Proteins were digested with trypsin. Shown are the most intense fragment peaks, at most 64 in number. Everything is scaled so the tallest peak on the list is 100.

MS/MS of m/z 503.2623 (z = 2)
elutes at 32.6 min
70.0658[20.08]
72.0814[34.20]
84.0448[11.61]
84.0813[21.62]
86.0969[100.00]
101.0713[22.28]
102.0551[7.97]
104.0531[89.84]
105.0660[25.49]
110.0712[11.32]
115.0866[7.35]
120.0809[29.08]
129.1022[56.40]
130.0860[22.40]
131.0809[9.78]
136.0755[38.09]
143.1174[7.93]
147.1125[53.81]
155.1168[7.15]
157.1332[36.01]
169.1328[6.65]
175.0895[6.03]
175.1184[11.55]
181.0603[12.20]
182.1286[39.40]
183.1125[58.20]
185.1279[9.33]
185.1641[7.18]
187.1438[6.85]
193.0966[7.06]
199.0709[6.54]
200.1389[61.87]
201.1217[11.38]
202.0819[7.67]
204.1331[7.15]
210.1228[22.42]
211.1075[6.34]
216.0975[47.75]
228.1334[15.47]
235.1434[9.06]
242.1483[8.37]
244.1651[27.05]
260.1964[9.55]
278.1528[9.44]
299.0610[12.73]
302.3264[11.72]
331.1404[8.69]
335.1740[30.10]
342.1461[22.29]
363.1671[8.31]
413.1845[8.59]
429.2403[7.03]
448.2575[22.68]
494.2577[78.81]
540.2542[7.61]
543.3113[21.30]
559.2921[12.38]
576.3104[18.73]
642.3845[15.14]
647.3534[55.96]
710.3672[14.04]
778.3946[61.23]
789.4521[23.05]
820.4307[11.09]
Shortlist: {"QVMAQLGMK": "99%"}
PTMs: none
Elemental formula: C42H76N12O12S2
Calculated mass: 1004.5147 Da
Precursor error: -4.6 ppm
Intensity explained: 59%
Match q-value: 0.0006
Neutral mass: 1004.510 Da
Residues whose order the peaks leave open: Q1-V2
Fragment annotation:
immonium V 72.0814
immonium Q-17 84.0448
immonium K-17 84.0813
immonium L/I 86.0969
a1 101.0713
immonium M 104.0531
y1-18 129.1022
y1-17 130.0860
y1 147.1125
a2 200.1389
b2-18 210.1228
b2-17 211.1075
b2 228.1334
int QL 242.1483
y2 278.1528
int MAQ 331.1404
y3 335.1740
b3-17 342.1461
b4-17 413.1845
y4 448.2575
parent-18^2 494.2577
b5-18 540.2542
y5-17 559.2921
y5 576.3104
y6 647.3534
b7-18 710.3672
y7 778.3946